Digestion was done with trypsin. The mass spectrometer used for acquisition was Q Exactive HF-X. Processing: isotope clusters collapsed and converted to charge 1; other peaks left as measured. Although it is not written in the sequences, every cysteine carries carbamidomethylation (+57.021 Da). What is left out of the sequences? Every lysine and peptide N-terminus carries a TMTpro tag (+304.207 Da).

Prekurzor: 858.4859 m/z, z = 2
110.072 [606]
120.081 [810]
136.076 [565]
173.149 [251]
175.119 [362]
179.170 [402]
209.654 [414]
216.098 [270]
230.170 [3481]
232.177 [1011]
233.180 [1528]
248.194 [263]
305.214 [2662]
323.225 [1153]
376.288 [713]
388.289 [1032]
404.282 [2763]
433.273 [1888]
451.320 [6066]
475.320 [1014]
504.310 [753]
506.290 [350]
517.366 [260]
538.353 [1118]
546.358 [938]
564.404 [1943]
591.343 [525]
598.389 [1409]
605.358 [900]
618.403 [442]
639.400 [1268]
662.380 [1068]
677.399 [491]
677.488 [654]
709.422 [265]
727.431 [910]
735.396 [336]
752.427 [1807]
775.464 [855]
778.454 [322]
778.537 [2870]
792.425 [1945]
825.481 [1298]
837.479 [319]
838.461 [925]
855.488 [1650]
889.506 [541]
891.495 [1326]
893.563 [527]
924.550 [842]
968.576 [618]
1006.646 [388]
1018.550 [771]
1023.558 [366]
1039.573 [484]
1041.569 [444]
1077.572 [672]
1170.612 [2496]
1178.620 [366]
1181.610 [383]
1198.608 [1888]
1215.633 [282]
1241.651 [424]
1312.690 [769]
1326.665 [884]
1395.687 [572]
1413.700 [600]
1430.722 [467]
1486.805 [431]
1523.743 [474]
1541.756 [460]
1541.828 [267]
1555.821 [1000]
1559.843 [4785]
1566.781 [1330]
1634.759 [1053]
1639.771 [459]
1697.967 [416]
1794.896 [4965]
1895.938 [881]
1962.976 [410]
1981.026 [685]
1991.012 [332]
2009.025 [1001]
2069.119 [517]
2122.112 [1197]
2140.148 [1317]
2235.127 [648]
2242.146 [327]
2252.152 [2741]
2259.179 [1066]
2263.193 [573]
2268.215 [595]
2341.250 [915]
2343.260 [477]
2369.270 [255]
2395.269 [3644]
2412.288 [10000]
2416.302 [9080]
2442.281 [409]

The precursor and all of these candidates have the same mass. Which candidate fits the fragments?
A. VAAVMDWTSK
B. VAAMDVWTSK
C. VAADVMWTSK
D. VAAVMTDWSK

VAAMDVWTSK, option B.

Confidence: very strong, 99%
Annotated peaks: 451.320: y1; 538.353: y2; 639.400: y3; 825.481: y4; 924.550: y5; 1039.573: y6; 1170.612: y7; 1241.651: y8; 1312.690: y9; 404.282: b1; 475.320: b2; 546.358: b3; 677.399: b4; 792.425: b5; 891.495: b6; 1077.572: b7; 1178.620: b8; 376.288: a1; 305.214: whole tag